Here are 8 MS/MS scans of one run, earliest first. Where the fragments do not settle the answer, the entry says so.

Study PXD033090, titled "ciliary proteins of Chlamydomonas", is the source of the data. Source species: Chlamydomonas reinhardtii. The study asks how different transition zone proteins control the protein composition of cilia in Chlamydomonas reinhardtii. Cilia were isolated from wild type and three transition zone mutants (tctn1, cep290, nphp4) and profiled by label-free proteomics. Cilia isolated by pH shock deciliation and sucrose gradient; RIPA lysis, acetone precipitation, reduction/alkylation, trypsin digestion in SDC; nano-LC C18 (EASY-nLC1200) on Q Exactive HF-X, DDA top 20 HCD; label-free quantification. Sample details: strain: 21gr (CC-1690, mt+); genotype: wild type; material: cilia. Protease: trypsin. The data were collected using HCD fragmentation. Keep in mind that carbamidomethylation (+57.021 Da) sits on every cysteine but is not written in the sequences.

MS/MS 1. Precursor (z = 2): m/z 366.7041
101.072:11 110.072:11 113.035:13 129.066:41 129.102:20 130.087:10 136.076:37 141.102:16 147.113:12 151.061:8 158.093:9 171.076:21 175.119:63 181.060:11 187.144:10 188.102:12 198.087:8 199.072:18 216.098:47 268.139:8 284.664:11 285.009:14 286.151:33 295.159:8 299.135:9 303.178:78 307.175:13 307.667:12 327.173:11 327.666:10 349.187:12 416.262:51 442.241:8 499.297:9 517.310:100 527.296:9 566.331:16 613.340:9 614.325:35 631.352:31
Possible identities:
* NTTAAVR 50%
* NTTLGAR 10%
More than one sequence is compatible with the scan.
Fragment assignments (first sequence):
101.072 11 ?
110.072 11 ?
113.035 13 ?
129.066 41 ?
129.102 20 ?
130.087 10 ?
136.076 37 ?
141.102 16 ?
147.113 12 ?
151.061 8 ?
158.093 9 y1-NH3
171.076 21 ?
175.119 63 y1
181.060 11 ?
187.144 10 ?
188.102 12 a2
198.087 8 b2-H2O
199.072 18 b2-NH3
216.098 47 b2
268.139 8 ?
284.664 11 ?
285.009 14 ?
286.151 33 ?
295.159 8 ?
299.135 9 b3-H2O
303.178 78 ?
307.175 13 ?
307.667 12 ?
327.173 11 ?
327.666 10 ?
349.187 12 ?
416.262 51 y4
442.241 8 ?
499.297 9 y5-H2O
517.310 100 y5
527.296 9 ?
566.331 16 ?
613.340 9 ?
614.325 35 ?
631.352 31 ?

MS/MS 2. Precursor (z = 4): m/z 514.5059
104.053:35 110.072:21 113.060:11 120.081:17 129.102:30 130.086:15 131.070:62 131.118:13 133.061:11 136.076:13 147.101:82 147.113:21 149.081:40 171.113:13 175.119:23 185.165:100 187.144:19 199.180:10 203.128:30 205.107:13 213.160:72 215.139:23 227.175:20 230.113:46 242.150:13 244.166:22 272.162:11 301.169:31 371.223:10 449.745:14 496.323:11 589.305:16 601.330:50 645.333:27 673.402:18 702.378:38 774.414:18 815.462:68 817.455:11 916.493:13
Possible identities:
* LQVHSPQDGTSMYDHLVK 60%
Fragment assignments:
104.053 35 M immonium
110.072 21 H immonium
113.060 11 ?
120.081 17 ?
129.102 30 y1-H2O
130.086 15 y1-NH3
131.070 62 ?
131.118 13 ?
133.061 11 ?
136.076 13 Y immonium
147.101 82 ?
147.113 21 y1
149.081 40 ?
171.113 13 ?
175.119 23 ?
185.165 100 ?
187.144 19 ?
199.180 10 ?
203.128 30 ?
205.107 13 ?
213.160 72 ?
215.139 23 ?
227.175 20 ?
230.113 46 ?
242.150 13 b2
244.166 22 ?
272.162 11 ?
301.169 31 ?
371.223 10 ?
449.745 14 ?
496.323 11 y4
589.305 16 ?
601.330 50 ?
645.333 27 b6-NH3
673.402 18 ?
702.378 38 ?
774.414 18 y6
815.462 68 ?
817.455 11 ?
916.493 13 ?

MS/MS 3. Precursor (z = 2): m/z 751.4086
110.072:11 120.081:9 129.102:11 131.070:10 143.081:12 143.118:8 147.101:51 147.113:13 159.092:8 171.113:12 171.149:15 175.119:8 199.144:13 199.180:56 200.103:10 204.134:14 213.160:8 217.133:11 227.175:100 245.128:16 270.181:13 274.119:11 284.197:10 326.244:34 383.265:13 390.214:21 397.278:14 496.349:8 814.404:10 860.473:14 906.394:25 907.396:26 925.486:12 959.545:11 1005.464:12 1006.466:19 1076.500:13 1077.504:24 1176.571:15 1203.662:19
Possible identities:
* LLVVAVGENSEWGK isolated at M+1 99%
Theoretical neutral mass: 1499.7984 Da; Residues whose order the peaks leave open: G7-E11
Fragment assignments:
110.072 11 ?
120.081 9 ?
129.102 11 y1-H2O
131.070 10 ?
143.081 12 ?
143.118 8 internal VA-CO
147.101 51 ?
147.113 13 y1
159.092 8 W immonium
171.113 12 internal VA
171.149 15 internal VV-CO
175.119 8 ?
199.144 13 internal VV
199.180 56 a2
200.103 10 ?
204.134 14 y2
213.160 8 internal LV
217.133 11 ?
227.175 100 b2
245.128 16 ?
270.181 13 internal VVA
274.119 11 ?
284.197 10 ?
326.244 34 b3
383.265 13 internal LVVA
390.214 21 y3
397.278 14 ?
496.349 8 b5
814.404 10 ?
860.473 14 ?
906.394 25 y8
907.396 26 y8 iso1
925.486 12 ?
959.545 11 ?
1005.464 12 y9
1006.466 19 y9 iso1
1076.500 13 y10
1077.504 24 y10 iso1
1176.571 15 ?
1203.662 19 ?

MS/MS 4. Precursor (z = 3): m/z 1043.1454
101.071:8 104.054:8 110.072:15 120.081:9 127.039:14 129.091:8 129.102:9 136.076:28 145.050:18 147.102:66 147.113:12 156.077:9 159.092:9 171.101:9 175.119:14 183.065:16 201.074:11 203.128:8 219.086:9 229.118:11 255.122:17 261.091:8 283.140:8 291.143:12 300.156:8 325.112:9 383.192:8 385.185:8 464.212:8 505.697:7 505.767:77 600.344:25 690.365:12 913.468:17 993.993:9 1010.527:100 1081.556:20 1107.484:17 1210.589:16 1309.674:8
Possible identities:
* YSAAAEQSEAVYMEESAVEAPPSEPSAVAR isolated at M+1 90%
Theoretical neutral mass: 3125.4135 Da; Residues whose order the peaks leave open: Y1-A5, E6-V11, Y12-A17, P22-E24, P25-A29
Fragment assignments:
101.071 8 Q immonium
104.054 8 M immonium
110.072 15 ?
120.081 9 ?
127.039 14 ?
129.091 8 ?
129.102 9 ?
136.076 28 Y immonium
145.050 18 ?
147.102 66 ?
147.113 12 ?
156.077 9 ?
159.092 9 ?
171.101 9 ?
175.119 14 y1
183.065 16 ?
201.074 11 ?
203.128 8 ?
219.086 9 ?
229.118 11 internal VE
255.122 17 ?
261.091 8 internal ME
283.140 8 ?
291.143 12 ?
300.156 8 internal EAV
325.112 9 ?
383.192 8 ?
385.185 8 ?
464.212 8 b5
505.697 7 ?
505.767 77 y10++
600.344 25 y6
690.365 12 ?
913.468 17 y9
993.993 9 ?
1010.527 100 y10
1081.556 20 y11
1107.484 17 b11
1210.589 16 y12
1309.674 8 y13

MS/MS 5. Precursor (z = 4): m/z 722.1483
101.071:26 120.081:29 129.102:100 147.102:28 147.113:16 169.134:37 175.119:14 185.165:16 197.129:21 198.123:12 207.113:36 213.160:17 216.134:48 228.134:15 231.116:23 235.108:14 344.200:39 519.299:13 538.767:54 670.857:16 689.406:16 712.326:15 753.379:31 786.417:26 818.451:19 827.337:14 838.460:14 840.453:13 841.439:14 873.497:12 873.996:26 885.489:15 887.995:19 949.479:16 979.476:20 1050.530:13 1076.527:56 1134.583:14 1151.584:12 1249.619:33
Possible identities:
* SKPPPTPPGPVSVLVLNQPPEPGHTWR isolated at M+1 60%
Fragment assignments:
101.071 26 Q immonium
120.081 29 ?
129.102 100 ?
147.102 28 ?
147.113 16 ?
169.134 37 ?
175.119 14 y1
185.165 16 ?
197.129 21 ?
198.123 12 b2-H2O
207.113 36 ?
213.160 17 ?
216.134 48 b2
228.134 15 ?
231.116 23 ?
235.108 14 ?
344.200 39 ?
519.299 13 ?
538.767 54 y9++
670.857 16 ?
689.406 16 ?
712.326 15 ?
753.379 31 y6
786.417 26 ?
818.451 19 ?
827.337 14 ?
838.460 14 ?
840.453 13 ?
841.439 14 ?
873.497 12 ?
873.996 26 ?
885.489 15 ?
887.995 19 ?
949.479 16 ?
979.476 20 y8
1050.530 13 ?
1076.527 56 y9
1134.583 14 ?
1151.584 12 ?
1249.619 33 ?

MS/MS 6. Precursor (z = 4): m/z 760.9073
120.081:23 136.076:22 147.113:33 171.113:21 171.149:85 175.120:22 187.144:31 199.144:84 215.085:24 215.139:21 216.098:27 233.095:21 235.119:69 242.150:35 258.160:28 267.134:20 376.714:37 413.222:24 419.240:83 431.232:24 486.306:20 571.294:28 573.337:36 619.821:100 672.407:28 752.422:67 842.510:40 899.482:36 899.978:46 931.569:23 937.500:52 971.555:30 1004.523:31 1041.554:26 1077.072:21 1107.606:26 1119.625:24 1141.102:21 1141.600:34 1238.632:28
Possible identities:
* VVMTLSQGAAGGGLPHAASGGIGLGGAPHVPFR isolated at M+1 90%
Theoretical neutral mass: 3038.5872 Da; Residues whose order the peaks leave open: M3-T4, L5-Q7, G8-A9, G11-L14, P15-I22, G23-L24, G25-A27, P28-V30, P31-F32
Fragment assignments:
120.081 23 F immonium
136.076 22 ?
147.113 33 ?
171.113 21 internal GL
171.149 85 a2
175.120 22 y1
187.144 31 internal TL-CO
199.144 84 b2
215.085 24 internal MT-H2O
215.139 21 internal TL
216.098 27 internal SQ
233.095 21 internal MT
235.119 69 internal PH
242.150 35 ?
258.160 28 ?
267.134 20 ?
376.714 37 y6++
413.222 24 b4-H2O
419.240 83 y3
431.232 24 b4
486.306 20 ?
571.294 28 ?
573.337 36 ?
619.821 100 ?
672.407 28 ?
752.422 67 y6
842.510 40 ?
899.482 36 y19++
899.978 46 y19++ iso1
931.569 23 ?
937.500 52 y9
971.555 30 ?
1004.523 31 y22-NH3++
1041.554 26 y23++
1077.072 21 y24++
1107.606 26 y11
1119.625 24 ?
1141.102 21 y26++
1141.600 34 y26++ iso1
1238.632 28 ?

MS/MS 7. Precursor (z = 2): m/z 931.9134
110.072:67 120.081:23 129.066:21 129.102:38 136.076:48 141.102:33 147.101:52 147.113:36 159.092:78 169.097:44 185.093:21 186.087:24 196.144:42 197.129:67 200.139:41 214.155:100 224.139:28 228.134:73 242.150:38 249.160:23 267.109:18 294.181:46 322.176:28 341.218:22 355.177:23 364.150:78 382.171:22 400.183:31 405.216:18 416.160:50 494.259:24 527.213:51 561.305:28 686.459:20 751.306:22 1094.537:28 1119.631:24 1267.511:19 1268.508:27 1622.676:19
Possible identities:
* QLPAWGMDNVATYHEM 75%
Fragment assignments:
110.072 67 H immonium
120.081 23 ?
129.066 21 ?
129.102 38 ?
136.076 48 Y immonium
141.102 33 ?
147.101 52 ?
147.113 36 ?
159.092 78 W immonium
169.097 44 ?
185.093 21 ?
186.087 24 ?
196.144 42 ?
197.129 67 ?
200.139 41 ?
214.155 100 a2
224.139 28 b2-H2O
228.134 73 ?
242.150 38 b2
249.160 23 ?
267.109 18 ?
294.181 46 ?
322.176 28 b3-NH3
341.218 22 ?
355.177 23 internal PAW
364.150 78 ?
382.171 22 ?
400.183 31 internal DNVA
405.216 18 ?
416.160 50 y3
494.259 24 ?
527.213 51 ?
561.305 28 ?
686.459 20 ?
751.306 22 y6
1094.537 28 ?
1119.631 24 ?
1267.511 19 y11
1268.508 27 y11 iso1
1622.676 19 ?

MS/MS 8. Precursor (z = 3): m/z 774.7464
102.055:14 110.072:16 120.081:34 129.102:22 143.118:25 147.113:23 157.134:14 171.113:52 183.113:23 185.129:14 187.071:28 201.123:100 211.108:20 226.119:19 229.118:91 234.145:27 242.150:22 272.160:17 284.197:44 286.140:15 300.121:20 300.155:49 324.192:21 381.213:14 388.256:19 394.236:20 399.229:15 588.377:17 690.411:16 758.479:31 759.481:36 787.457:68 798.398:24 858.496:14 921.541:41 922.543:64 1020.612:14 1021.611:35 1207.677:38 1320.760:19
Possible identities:
* GILLQMAPSDVGPVHSLAWDSK isolated at M+1 25%
Fragment assignments:
102.055 14 ?
110.072 16 H immonium
120.081 34 ?
129.102 22 y1-H2O
143.118 25 a2
147.113 23 y1
157.134 14 ?
171.113 52 b2
183.113 23 ?
185.129 14 ?
187.071 28 ?
201.123 100 ?
211.108 20 ?
226.119 19 ?
229.118 91 ?
234.145 27 y2
242.150 22 ?
272.160 17 ?
284.197 44 b3
286.140 15 ?
300.121 20 ?
300.155 49 ?
324.192 21 ?
381.213 14 ?
388.256 19 ?
394.236 20 ?
399.229 15 ?
588.377 17 ?
690.411 16 ?
758.479 31 ?
759.481 36 ?
787.457 68 ?
798.398 24 ?
858.496 14 ?
921.541 41 ?
922.543 64 ?
1020.612 14 ?
1021.611 35 ?
1207.677 38 ?
1320.760 19 ?